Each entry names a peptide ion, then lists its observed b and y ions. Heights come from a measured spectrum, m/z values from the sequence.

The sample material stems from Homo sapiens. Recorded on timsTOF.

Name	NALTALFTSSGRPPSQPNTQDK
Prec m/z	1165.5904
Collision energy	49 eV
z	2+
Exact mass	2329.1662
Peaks
491.246: 0.53 y4+
702.342: 1.00 y6+
830.400: 0.65 y7+
1111.538: 0.75 y10+
1219.643: 0.52 b12+
1267.639: 0.98 y11+
1324.660: 0.68 y12+

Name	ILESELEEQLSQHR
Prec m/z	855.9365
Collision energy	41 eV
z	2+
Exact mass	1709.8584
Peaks
312.178: 1.00 y2+
356.218: 0.71 b3+
440.236: 0.37 y3+
527.268: 0.32 y4+
572.293: 0.54 b5+
640.353: 0.24 y5+
685.377: 0.76 b6+
768.411: 0.57 y6+
814.419: 0.59 b7+
897.454: 0.47 y7+
943.462: 0.72 b8+
1026.496: 0.66 y8+
1139.580: 0.65 y9+
1184.604: 0.68 b10+
1268.623: 0.46 y10+
1355.655: 0.37 y11+
1484.698: 0.57 y12+

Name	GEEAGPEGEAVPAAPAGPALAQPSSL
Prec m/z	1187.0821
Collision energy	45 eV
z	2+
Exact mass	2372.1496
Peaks
531.277: 0.47 y5+
927.369: 1.00 b10+
1026.438: 0.84 b11+
1108.600: 0.69 y12+
1265.564: 0.58 b14+

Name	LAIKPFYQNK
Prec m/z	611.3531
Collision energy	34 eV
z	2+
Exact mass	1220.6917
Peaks
261.156: 0.38 y2+
298.213: 0.16 b3+
389.214: 0.28 y3+
552.278: 0.36 y4+
670.429: 0.20 b6+
699.346: 0.38 y5+
796.399: 1.00 y6+
833.492: 0.26 b7+
924.494: 0.61 y7+
961.551: 0.10 b8+
1037.578: 0.44 y8+
1075.594: 0.19 b9+

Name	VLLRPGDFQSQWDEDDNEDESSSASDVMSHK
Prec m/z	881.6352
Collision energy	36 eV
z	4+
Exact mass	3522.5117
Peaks
213.160: 0.44 b2+
371.204: 0.39 y3+
481.224: 0.13 y9++
482.345: 0.32 b4+
502.244: 0.28 y4+
513.790: 0.51 b9++
557.306: 0.70 b10++
621.336: 0.81 b11++
690.291: 0.28 y13++
714.375: 0.69 b12++
716.340: 0.13 y6+
751.446: 0.30 b7+
771.889: 0.71 b13++
803.372: 0.31 y7+
811.834: 0.38 y15++
836.410: 0.28 b14++
869.347: 0.36 y16++
874.409: 0.18 y8+
893.923: 0.46 b15++
898.515: 0.32 b8+
926.861: 0.51 y17++
951.437: 0.26 b16++
961.441: 0.23 y9+
991.382: 1.00 y18++
1008.458: 0.33 b17++
1026.573: 0.55 b9+
1048.473: 0.31 y10+
1048.895: 0.72 y19++
1113.605: 0.42 b10+
1135.505: 0.23 y11+
1141.935: 0.40 y20++
1205.964: 0.41 y21++
1241.664: 0.20 b11+
1249.480: 0.20 y22++
1313.510: 0.16 y23++
1379.574: 0.16 y13+

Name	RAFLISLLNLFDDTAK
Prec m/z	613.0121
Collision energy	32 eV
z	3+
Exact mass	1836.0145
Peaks
688.414: 0.56 b6+
696.320: 0.50 y6+
801.498: 1.00 b7+
923.447: 0.59 y8+
1028.625: 0.60 b9+
1236.647: 0.66 y11+

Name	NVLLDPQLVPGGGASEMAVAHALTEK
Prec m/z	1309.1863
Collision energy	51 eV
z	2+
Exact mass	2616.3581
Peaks
440.287: 0.43 b4+
490.287: 1.00 y4+
652.366: 0.38 b6+
698.383: 0.62 y6+
769.420: 0.90 y7+
780.425: 0.40 b7+
893.509: 0.59 b8+
992.578: 0.98 b9+
1070.566: 0.85 y10+
1089.630: 0.43 b10+
1471.721: 0.91 y15+
1625.795: 0.41 y17+

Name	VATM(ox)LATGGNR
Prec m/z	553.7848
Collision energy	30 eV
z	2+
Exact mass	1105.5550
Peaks
346.183: 0.37 y3+
403.205: 0.27 y4+
419.196: 0.30 b4+
504.252: 0.80 y5+
532.280: 0.14 b5+
575.290: 0.88 y6+
603.317: 0.22 b6+
688.374: 1.00 y7+
704.365: 0.19 b7+
761.386: 0.15 b8+
818.408: 0.17 b9+
835.409: 0.27 y8+
936.457: 0.33 y9+
1007.494: 0.35 y10+

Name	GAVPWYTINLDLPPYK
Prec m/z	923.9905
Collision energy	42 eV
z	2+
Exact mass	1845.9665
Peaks
325.187: 0.19 b4+
407.229: 0.26 y3+
504.282: 1.00 y4+
511.266: 0.27 b5+
617.366: 0.09 y5+
674.330: 0.12 b6+
732.393: 0.07 y6+
775.377: 0.21 b7+
845.477: 0.21 y7+
888.461: 0.13 b8+
959.520: 0.19 y8+
1002.504: 0.23 b9+
1072.604: 0.06 y9+
1173.651: 0.05 y10+
1230.615: 0.07 b11+
1336.715: 0.15 y11+
1343.699: 0.08 b12+
1522.794: 0.15 y12+
1619.847: 0.08 y13+

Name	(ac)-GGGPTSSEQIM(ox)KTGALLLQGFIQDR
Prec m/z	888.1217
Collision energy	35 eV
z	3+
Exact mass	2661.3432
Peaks
290.146: 0.13 y2+
418.204: 0.42 y3+
488.764: 0.65 y8++
531.289: 0.29 y4+
545.306: 0.16 y9++
601.848: 0.29 y10++
637.367: 0.42 y11++
666.809: 0.33 b13++
678.357: 0.30 y5+
716.401: 0.43 y13++
730.838: 0.26 b15++
735.378: 1.00 y6+
787.380: 0.19 b16++
843.922: 0.10 b17++
863.437: 0.52 y7+
900.464: 0.34 b18++
964.493: 0.56 b19++
976.521: 0.24 y8+
993.004: 0.29 b20++
1066.538: 0.20 b21++
1089.605: 0.43 y9+
1123.080: 0.98 b22++
1187.110: 0.09 b23++
1202.689: 0.25 y10+
1225.141: 0.16 y22++
1231.562: 0.24 b12+
1273.726: 0.16 y11+
1330.748: 0.23 y12+
1332.610: 0.19 b13+
1389.631: 0.17 b14+
1431.795: 0.14 y13+

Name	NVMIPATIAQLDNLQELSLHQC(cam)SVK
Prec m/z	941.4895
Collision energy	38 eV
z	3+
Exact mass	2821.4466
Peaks
214.119: 0.16 b2+
345.159: 0.38 b3+
458.243: 1.00 b4+
479.742: 0.11 y8++
493.244: 0.06 y4+
555.296: 0.06 b5+
626.333: 0.05 b6+
721.377: 0.13 y12++
727.381: 0.05 b7+
758.361: 0.04 y6+
840.465: 0.07 b8+
871.445: 0.10 y7+
911.502: 0.06 b9+
956.483: 0.04 y16++
958.477: 0.12 y8+
992.002: 0.09 y17++
1048.544: 0.18 y18++
1099.068: 0.09 y19++
1134.586: 0.11 y20++
1152.645: 0.05 b11+
1165.612: 0.06 b21++
1183.113: 0.48 y21++
1200.604: 0.10 y10+
1239.655: 0.12 y22++
1305.175: 0.08 y23++
1328.663: 0.05 y11+
1381.714: 0.05 b13+

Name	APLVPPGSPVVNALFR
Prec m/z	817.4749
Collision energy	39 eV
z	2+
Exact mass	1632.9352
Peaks
282.181: 0.37 b3+
322.187: 0.27 y2+
381.250: 0.63 b4+
478.302: 0.22 b5+
575.355: 0.12 b6+
620.352: 0.16 y5+
632.377: 0.19 b7+
719.409: 0.19 b8+
719.420: 0.10 y6+
816.461: 0.17 b9+
818.488: 0.36 y7+
915.530: 0.29 b10+
915.541: 0.14 y8+
1002.573: 0.13 y9+
1059.595: 0.10 y10+
1128.641: 0.19 b12+
1156.647: 0.08 y11+
1253.700: 1.00 y12+
1352.769: 0.29 y13+
1465.853: 0.11 y14+